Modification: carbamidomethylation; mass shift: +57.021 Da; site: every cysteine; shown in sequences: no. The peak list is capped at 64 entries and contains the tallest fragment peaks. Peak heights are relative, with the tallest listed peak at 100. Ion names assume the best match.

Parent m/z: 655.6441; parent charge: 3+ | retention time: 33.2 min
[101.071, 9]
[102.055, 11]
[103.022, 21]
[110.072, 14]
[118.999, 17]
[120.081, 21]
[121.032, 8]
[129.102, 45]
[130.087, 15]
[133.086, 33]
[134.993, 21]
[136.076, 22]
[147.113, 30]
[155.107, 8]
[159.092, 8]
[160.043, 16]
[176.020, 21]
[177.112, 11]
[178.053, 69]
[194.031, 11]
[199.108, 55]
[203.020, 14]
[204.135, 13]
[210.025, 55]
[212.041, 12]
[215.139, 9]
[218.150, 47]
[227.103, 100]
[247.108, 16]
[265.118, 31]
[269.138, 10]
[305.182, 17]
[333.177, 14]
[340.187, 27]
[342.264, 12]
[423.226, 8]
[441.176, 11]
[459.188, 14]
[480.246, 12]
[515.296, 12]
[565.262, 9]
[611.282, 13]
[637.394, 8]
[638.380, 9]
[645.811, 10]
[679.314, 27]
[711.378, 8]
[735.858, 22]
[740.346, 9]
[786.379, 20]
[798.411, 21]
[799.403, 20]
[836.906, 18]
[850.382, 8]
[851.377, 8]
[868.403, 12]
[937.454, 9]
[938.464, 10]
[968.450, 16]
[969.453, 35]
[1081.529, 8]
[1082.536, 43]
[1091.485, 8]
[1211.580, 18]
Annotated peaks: y1 +K 147.11 | y2 +G 204.14 | y3 +T 305.18 | y5 +ME 565.26 | y11^2+ 679.31 | y12^2+ +I 735.86 | y13^2+ +T 786.38 | y14^2+ +T 836.91 | y1-H2O 129.10 | y1-NH3 130.09 | a1 102.06 | a2 265.12 | imm F 120.08 | imm Y 136.08
Proposed sequence: EYTTICRLESFMETGK, 0.99
PTMs: only the fixed ones
Elemental formula: C84H133N21O29S2
Monoisotopic mass: 1963.9019 Da
Intensity explained: 23%
From protein: Interferon-inducible double-stranded RNA-dependent protein kinase activator A (Prkra, Q9WTX2)
Position in protein: 158-173
Organism: Mus musculus
Neutral mass: 1963.910 Da
Order not fixed by the main ion series: E1-Y2, C6-F11, M12-E13

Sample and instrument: The sample originates from Mus musculus. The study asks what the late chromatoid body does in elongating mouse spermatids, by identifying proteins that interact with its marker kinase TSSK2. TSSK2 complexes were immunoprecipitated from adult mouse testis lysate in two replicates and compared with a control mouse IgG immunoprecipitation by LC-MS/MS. Conditions of this sample: strain: C57BL/6; material: testis lysate; treatment: anti-TSSK2 immunoprecipitation; extract: co-immunoprecipitation on Protein G beads. Digested with trypsin. For these measurements the instrument was Q Exactive HF and fragmentation was done by HCD.